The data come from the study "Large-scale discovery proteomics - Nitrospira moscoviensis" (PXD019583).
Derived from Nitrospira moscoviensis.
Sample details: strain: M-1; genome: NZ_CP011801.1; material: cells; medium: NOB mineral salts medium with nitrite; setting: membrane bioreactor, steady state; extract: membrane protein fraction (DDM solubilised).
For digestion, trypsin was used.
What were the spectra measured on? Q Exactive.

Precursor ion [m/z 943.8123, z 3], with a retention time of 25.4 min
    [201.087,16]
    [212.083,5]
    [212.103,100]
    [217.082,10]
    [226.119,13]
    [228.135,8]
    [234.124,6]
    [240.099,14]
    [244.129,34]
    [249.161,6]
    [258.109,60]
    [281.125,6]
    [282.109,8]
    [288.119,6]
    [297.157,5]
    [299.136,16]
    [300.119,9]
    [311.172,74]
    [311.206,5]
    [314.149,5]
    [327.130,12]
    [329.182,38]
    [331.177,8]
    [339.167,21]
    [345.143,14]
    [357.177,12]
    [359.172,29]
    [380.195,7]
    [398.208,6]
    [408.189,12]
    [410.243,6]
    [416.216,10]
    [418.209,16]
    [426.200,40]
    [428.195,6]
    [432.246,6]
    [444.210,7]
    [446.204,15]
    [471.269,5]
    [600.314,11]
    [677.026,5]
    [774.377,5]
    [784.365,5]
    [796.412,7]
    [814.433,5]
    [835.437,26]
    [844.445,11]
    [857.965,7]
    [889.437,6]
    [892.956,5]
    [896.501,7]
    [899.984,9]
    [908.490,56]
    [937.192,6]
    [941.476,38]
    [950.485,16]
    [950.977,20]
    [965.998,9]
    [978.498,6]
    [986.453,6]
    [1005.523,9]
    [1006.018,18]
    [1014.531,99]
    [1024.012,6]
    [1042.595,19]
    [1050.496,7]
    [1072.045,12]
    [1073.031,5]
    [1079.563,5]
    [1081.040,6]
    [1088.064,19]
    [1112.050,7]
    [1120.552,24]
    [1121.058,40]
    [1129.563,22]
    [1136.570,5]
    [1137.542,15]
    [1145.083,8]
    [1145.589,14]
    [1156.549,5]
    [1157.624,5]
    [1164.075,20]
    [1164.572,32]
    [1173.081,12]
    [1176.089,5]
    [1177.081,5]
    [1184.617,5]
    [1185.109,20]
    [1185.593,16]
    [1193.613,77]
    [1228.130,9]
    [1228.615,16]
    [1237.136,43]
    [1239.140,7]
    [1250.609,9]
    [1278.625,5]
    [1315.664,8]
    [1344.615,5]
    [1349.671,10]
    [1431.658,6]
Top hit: EAGVSPNFPDTSLSNRDVAGGGLRGLDK (0.99)
PTMs: none; Elemental formula: C119H193N37O43; Theoretical neutral mass: 2828.4053 Da; Precursor mass error: +3.5 ppm; Share of listed intensity explained: 56%; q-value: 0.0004; Protein: Peptidoglycan-associated protein (pal, A0A0K2GHI3); Location: 67-94; Taxon: Nitrospira moscoviensis; Stretches of unproven order: E1-A2, S12-R16, V18-R24, G25-K28
Assigned peaks: b2 = 201.087 | internal PN = 212.103 | internal DT = 217.082 | internal AGV = 228.135 | b3-H2O = 240.099 | y2-H2O = 244.129 | b3 = 258.109 | internal SPN-H2O = 281.125 | internal SPN = 299.136 | a4 = 329.182 | b4-H2O = 339.167 | b4 = 357.177 | internal PNF = 359.172 | a5 = 416.216 | b5-H2O = 426.200 | y4 = 432.246 | b5 = 444.210 | internal SPNF = 446.204 | internal LSNR = 471.269 | b8-H2O = 784.365 | y17^2 = 857.965 | y18-NH3^2 = 899.984 | y18^2 = 908.490 | y19^2 = 965.998 | y20-H2O^2 = 1005.523 | y20-NH3^2 = 1006.018 | y20^2 = 1014.531 | y11 = 1042.595 | y21^2 = 1088.064 | y22-NH3^2 = 1136.570 | y22^2 = 1145.083 | y22^2 isotope = 1145.589 | y12 = 1157.624 | y23-H2O^2 = 1184.617 | y23-NH3^2 = 1185.109 | y23^2 = 1193.613 | y24-H2O^2 = 1228.130 | y24-NH3^2 = 1228.615 | y24^2 = 1237.136